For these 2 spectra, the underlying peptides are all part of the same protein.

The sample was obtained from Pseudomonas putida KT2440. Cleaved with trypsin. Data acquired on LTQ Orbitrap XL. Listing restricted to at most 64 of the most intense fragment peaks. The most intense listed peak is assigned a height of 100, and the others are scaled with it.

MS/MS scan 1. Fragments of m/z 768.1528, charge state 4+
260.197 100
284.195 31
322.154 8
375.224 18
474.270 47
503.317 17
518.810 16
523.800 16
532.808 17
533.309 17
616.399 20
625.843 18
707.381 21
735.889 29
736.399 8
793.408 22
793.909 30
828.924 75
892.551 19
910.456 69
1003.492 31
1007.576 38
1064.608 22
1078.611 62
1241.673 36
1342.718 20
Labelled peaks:
| m/z | ion |
|---|---|
| 260.20 | y2 |
| 375.22 | y3 |
| 503.32 | y4 |
| 616.40 | y5 |
| 892.55 | y7 |
| 1007.58 | y8 |
| 1078.61 | y9 |
| 1241.67 | y10 |
| 1342.72 | y11 |
| 735.89 | y13 2+ |
| 793.41 | y14 2+ |
| 910.46 | y16 2+ |
| 1003.49 | y17 2+ |
| 284.20 | b3 |
| 1064.61 | b10 |
| 532.81 | b10 2+ |
| 625.84 | b11 2+ |
| 707.38 | b12 2+ |
| 828.92 | b15 2+ |
| 474.27 | b9-H2O 2+ |
| 523.80 | b10-H2O 2+ |
| 533.31 | b10 2+ isotope |
| 793.91 | y14 2+ isotope |
Leading candidate: LGIVKEHTSVWYADGATYADYLLKDLK (prob. 0.99)

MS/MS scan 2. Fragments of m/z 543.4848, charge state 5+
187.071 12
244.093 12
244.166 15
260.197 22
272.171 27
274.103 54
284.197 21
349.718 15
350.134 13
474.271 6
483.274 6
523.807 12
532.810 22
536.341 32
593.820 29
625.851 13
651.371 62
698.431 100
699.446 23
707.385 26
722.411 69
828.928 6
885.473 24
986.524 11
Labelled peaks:
| m/z | ion |
|---|---|
| 260.20 | y2 |
| 536.34 | y4 |
| 651.37 | y5 |
| 722.41 | y6 |
| 885.47 | y7 |
| 986.52 | y8 |
| 284.20 | b3 |
| 483.27 | b9 2+ |
| 532.81 | b10 2+ |
| 625.85 | b11 2+ |
| 707.39 | b12 2+ |
| 828.93 | b15 2+ |
| 474.27 | b9-H2O 2+ |
| 523.81 | b10-H2O 2+ |
| 187.07 | int. AD |
| 244.09 | int. ADG |
| 350.13 | int. YAD |
Leading candidate: LGIVKEHTSVWYADGATYADYLLK (prob. 0.99)

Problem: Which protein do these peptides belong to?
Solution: Small ribosomal subunit protein uS3 (rpsC, Q88QM9).

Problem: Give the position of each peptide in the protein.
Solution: LGIVKEHTSVWYADGATYADYLLK (12-35), LGIVKEHTSVWYADGATYADYLLKDLK (12-38).

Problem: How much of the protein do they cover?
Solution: 12% of the protein: 27 of 228 residues.